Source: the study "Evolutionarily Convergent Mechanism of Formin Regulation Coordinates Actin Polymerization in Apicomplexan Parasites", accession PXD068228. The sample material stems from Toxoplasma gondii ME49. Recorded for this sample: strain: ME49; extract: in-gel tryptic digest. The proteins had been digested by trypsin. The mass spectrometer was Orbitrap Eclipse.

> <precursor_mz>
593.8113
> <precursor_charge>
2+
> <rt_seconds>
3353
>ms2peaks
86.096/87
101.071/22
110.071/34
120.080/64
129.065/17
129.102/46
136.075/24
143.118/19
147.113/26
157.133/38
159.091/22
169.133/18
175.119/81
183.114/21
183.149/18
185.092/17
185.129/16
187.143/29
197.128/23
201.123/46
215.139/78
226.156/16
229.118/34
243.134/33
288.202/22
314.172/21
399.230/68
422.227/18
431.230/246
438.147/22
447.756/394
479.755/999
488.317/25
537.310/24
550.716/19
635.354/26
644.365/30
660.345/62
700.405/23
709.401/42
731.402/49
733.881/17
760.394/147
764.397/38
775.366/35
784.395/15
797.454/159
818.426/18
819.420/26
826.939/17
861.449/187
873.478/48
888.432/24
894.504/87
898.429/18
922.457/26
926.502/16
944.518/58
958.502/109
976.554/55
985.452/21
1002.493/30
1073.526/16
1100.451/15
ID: LDPPEM[+15.9949]SLLR, almost certain, 99%
Intensity explained: 64%
Bond coverage: 8 of 9
Source protein: Signal peptidase (TGME49_214090, S8EZH5)
Residues: 182-191
Taxon: Toxoplasma gondii
Observed mass: 1185.608 Da
Order not fixed by the main ion series: S7-L8
Peaks accounted for:
y1 +R	175.119
y2 +L	288.202
y4 +SL	488.317
y5 +M[+15.9949]	635.354
y6 +E	764.397
y7 +P	861.449
y7²⁺	431.230
y8 +P	958.502
y8²⁺	479.755
y9 +D	1073.526
b2 +LD	229.118
y7-CH4SO	797.454
y7-CH4SO²⁺	399.230
y7-H2O²⁺	422.227
y8-CH4SO	894.504
y8-CH4SO²⁺	447.756
a2	201.123
imm. L/I	86.096